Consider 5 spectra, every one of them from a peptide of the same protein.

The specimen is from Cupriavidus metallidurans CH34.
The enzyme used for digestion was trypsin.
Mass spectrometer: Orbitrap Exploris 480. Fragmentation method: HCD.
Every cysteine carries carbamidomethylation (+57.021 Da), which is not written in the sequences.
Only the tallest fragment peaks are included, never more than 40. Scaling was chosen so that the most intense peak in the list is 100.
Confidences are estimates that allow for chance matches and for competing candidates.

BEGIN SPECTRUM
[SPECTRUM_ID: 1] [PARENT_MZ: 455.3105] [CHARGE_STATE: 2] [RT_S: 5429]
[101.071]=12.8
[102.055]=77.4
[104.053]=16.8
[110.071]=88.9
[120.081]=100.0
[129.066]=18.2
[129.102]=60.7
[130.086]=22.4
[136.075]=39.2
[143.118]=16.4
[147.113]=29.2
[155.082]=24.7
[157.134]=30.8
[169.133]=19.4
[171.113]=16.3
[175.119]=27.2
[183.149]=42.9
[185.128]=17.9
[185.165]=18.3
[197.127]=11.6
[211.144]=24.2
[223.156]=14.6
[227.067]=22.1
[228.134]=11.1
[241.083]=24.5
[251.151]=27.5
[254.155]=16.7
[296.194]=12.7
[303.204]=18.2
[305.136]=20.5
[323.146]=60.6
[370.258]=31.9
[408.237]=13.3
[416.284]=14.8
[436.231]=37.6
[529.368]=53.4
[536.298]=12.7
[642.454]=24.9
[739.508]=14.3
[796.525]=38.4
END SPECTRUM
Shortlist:
- IGPILLGVK: 99%
Annotated peaks: y1-H2O = 129.102, y1-NH3 = 130.086, a2 = 143.118, y1 = 147.113, b2 = 171.113, y3 = 303.204, y7^2 = 370.258, y4 = 416.284, y5 = 529.368, y6 = 642.454, y7 = 739.508, y8 = 796.525

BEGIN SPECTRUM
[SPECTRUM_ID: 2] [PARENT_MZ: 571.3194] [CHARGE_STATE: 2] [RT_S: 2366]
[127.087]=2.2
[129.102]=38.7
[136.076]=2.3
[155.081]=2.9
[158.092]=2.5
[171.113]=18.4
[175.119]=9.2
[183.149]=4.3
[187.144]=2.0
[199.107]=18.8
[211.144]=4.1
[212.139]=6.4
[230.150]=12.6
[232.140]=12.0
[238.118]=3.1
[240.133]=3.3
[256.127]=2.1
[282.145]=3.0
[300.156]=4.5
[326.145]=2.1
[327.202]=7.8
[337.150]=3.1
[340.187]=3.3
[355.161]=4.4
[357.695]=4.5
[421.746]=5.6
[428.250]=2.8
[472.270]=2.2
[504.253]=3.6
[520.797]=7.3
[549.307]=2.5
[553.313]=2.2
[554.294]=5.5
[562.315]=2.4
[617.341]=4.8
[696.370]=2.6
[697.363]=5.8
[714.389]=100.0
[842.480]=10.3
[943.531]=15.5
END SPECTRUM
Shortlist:
- TPTKPLSNQR: 99%
Annotated peaks: y1-NH3 = 158.092, a2 = 171.113, y1 = 175.119, internal PL-CO = 183.149, b2 = 199.107, internal PL = 211.144, internal TK-H2O = 212.139, internal TK = 230.150, b3-H2O = 282.145, b3 = 300.156, internal PTK = 327.202, y6^2 = 357.695, y7^2 = 421.746, b4 = 428.250, y8^2 = 472.270, y4 = 504.253, y9^2 = 520.797, prec-H2O^2 = 562.315, y5 = 617.341, y6-NH3 = 697.363, y6 = 714.389, y7 = 842.480, y8 = 943.531

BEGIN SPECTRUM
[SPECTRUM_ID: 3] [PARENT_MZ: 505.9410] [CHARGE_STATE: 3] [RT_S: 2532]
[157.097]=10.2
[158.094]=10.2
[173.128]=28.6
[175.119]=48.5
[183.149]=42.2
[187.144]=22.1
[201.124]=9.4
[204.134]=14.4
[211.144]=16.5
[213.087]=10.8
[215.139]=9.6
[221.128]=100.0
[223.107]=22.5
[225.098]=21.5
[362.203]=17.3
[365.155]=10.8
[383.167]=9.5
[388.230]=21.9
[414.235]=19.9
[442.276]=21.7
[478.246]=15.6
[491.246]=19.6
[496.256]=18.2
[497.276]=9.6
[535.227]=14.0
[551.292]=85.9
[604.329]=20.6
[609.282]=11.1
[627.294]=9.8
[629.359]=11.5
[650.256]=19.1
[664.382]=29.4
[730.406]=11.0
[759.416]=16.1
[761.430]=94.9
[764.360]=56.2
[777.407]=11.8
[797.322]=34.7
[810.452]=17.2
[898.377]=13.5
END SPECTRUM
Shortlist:
- HSGTLMKPIYAAAR: 99%
Annotated peaks: y1-NH3 = 158.094, y1 = 175.119, b2 = 225.098, b4-H2O = 365.155, b4 = 383.167, y4 = 388.230, b5-H2O = 478.246, b5 = 496.256, y5 = 551.292, b6-H2O = 609.282, b6 = 627.294, y6 = 664.382, y7 = 761.430

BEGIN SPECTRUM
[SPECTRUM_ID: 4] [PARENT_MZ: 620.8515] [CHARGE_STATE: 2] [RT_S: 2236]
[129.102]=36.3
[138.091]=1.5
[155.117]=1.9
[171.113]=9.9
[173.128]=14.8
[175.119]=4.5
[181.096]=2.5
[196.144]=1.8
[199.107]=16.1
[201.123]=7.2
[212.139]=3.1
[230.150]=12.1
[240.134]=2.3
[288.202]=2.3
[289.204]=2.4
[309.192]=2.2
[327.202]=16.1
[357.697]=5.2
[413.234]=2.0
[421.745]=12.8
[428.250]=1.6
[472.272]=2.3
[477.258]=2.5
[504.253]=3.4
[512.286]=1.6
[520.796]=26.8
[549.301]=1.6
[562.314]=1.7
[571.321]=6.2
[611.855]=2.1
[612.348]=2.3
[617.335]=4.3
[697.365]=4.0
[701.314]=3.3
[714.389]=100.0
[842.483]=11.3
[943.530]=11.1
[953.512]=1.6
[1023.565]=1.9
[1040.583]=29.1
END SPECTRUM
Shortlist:
- VTPTKPLSNQR: 99%
Annotated peaks: internal TP-CO = 171.113, a2 = 173.128, y1 = 175.119, internal TP-H2O = 181.096, internal TP = 199.107, b2 = 201.123, internal TK-H2O = 212.139, internal TK = 230.150, internal PTK-H2O = 309.192, internal PTK = 327.202, y6^2 = 357.697, y7-NH3^2 = 413.234, y7^2 = 421.745, internal TPTK = 428.250, y8^2 = 472.272, y4 = 504.253, y9-NH3^2 = 512.286, y9^2 = 520.796, y10-H2O^2 = 562.314, y10^2 = 571.321, y5 = 617.335, y6-NH3 = 697.365, y6 = 714.389, y7 = 842.483, y8 = 943.530, y9-NH3 = 1023.565, y9 = 1040.583

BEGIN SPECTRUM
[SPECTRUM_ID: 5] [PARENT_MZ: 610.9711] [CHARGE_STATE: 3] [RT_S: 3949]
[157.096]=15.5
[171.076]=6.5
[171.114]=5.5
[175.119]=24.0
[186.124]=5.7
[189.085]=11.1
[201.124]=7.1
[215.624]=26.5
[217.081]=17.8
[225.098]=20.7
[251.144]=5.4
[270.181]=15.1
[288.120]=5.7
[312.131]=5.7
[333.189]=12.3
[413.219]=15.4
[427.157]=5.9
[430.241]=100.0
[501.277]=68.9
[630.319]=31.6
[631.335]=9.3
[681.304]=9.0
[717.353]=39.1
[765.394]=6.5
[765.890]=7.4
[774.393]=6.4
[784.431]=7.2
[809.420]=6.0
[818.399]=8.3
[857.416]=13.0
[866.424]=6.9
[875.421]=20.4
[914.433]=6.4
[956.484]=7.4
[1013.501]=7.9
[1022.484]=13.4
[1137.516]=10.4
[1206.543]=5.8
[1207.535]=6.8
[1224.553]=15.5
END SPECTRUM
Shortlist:
- VGLLSHSN(deam)FGTSEAPSAR: 99%
Annotated peaks: b2 = 157.096, internal TS-H2O = 171.076, internal GL = 171.114, y1 = 175.119, internal TS = 189.085, internal LS = 201.124, y4^2 = 215.624, internal SE = 217.081, internal SH = 225.098, y5^2 = 251.144, b3 = 270.181, internal SEA = 288.120, internal SHS = 312.131, y3 = 333.189, y4-NH3 = 413.219, internal SHSN(deam) = 427.157, y4 = 430.241, y5 = 501.277, y6 = 630.319, y13^2 = 681.304, y7 = 717.353, b8 = 809.420, y8 = 818.399, y9-H2O = 857.416, y17^2 = 866.424, y9 = 875.421, b9 = 956.484, b10 = 1013.501, y10 = 1022.484, y11 = 1137.516, y12-H2O = 1206.543, y12-NH3 = 1207.535, y12 = 1224.553

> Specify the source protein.
Fused malic enzyme oxidoreductase phosphotransacetylase (maeB1, Q1LIV8).

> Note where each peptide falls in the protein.
VTPTKPLSNQR (126-136), TPTKPLSNQR (127-136), HSGTLMKPIYAAAR (528-541), VGLLSHSNFGTSEAPSAR (732-749), IGPILLGVK (823-831).

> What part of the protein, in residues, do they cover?
They account for 52 of the protein's 861 residues (6%).